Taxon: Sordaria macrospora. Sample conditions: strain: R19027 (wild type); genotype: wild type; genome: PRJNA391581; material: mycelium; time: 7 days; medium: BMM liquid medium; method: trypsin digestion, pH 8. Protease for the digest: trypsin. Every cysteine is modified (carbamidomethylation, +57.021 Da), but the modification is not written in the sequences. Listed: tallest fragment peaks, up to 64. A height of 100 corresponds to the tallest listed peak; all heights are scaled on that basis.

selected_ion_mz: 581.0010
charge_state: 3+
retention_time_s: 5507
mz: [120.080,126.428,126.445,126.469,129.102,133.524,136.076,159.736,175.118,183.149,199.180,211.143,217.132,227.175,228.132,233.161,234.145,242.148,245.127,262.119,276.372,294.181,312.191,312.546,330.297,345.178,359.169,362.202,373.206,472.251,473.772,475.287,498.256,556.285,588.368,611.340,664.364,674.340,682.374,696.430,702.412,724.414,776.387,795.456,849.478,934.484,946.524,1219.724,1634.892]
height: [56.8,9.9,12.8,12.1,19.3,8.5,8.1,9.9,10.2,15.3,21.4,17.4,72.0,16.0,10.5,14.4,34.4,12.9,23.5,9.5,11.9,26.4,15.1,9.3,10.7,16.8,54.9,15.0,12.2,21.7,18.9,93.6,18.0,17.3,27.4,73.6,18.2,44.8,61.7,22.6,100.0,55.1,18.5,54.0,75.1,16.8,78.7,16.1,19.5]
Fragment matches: 120.08 is F immonium, 129.10 is y1-H2O, 183.15 is a2, 199.18 is IL-CO internal, 211.14 is b2, 217.13 is PF-CO internal, 227.18 is IL internal, 228.13 is NI internal, 234.15 is y2, 242.15 is LQ internal, 245.13 is PF internal, 262.12 is FN internal, 294.18 is PIT-H2O internal, 312.19 is PIT internal, 345.18 is y3-NH3, 359.17 is PFN internal, 362.20 is y3, 472.25 is PFNI internal, 473.77 is y8(2+), 475.29 is y4, 498.26 is PITEG internal, 588.37 is y5, 611.34 is b6, 696.43 is a7, 702.41 is y6, 724.41 is b7, 795.46 is b8, 849.48 is y7, 946.52 is y8
Call: LPITEGLAPFNILQSK
Match probability: 0.98
Error: -0.6 ppm
Share of listed intensity explained: 76%
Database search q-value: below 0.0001
Protein's organism: Sordaria macrospora